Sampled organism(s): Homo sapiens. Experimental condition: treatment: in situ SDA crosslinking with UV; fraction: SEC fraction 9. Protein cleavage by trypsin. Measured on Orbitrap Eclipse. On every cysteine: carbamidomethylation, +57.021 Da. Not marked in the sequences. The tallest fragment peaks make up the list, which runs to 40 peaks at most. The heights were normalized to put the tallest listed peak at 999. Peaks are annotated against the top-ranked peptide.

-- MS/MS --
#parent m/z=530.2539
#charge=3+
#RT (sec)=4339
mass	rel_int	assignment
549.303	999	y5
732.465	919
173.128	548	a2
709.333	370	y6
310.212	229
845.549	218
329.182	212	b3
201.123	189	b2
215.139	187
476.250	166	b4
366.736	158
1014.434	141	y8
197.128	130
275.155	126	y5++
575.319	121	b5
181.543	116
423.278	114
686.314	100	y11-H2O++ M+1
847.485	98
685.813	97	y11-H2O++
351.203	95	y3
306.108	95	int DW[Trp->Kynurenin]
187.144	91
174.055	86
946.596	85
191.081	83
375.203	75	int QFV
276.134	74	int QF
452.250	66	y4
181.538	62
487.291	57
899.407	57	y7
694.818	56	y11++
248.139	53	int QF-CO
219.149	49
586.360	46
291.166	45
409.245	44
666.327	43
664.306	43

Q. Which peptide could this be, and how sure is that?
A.
1. SIQFVDW[Trp->Kynurenin]CPTGFK: probable, 90%

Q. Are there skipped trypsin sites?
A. No.